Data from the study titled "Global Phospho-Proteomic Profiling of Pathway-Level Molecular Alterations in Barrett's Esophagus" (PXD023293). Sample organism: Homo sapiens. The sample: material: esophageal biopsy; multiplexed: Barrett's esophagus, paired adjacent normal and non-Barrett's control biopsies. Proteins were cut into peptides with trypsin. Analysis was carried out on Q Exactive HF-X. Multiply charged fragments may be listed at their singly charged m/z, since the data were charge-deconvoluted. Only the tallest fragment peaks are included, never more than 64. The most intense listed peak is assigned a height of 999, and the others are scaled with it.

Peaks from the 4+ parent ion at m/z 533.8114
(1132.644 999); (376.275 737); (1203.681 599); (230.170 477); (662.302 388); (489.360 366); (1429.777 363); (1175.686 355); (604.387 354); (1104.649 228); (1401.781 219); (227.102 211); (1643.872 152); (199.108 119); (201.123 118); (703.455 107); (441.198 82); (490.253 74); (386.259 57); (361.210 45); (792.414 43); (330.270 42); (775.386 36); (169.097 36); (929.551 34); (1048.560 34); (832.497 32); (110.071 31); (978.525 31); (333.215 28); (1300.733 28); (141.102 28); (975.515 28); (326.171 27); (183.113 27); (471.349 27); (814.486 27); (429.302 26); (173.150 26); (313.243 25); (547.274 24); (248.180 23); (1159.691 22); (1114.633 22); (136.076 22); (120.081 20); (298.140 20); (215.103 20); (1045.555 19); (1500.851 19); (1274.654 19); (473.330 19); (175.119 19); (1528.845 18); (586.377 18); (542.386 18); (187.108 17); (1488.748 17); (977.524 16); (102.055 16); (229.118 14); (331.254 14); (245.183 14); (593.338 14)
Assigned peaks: y1 (376.275), y2 (489.360), y2++ (245.183), y3 (604.387), y4 (703.455), y5 (832.497), y6 (929.551), b1 (361.210), b2 (490.253), b3 (547.274), b4 (662.302), b5 (775.386), b6 (1132.644), b7 (1203.681), b8 (1300.733), b9 (1429.777), b10 (1528.845), b11 (1643.872), y2-H2O (471.349), y3-H2O (586.377), y5-H2O (814.486), b6-H2O (1114.633), b7-H2O++ (593.338), a1 (333.215), a6 (1104.649), a7 (1175.686), a9 (1401.781), a10 (1500.851), internal AP-CO (141.102), internal AP (169.097), internal VD-CO (187.108), internal PE-CO (199.108), internal DL-CO (201.123), internal VD (215.103), internal PE (227.102), internal DL (229.118), internal APE (298.140), internal PEV (326.171), internal K(+229.16)A (429.302), internal PEVD (441.198), internal LK(+229.16)A (542.386), imm(E) (102.055), cleaved tag (230.170)
Assignment: (+229.16)-MEGDLK(+229.16)APEVDIK(+229.16) 99%
PTMs: a TMT 6/10/11-plex tag on the N-terminus, a TMT 6/10/11-plex tag on K6 and a TMT 6/10/11-plex tag on K13
Theoretical neutral mass: 2131.2167 Da
Share of listed intensity explained: 92%
Bond coverage: 12 of 12
Taxon: Homo sapiens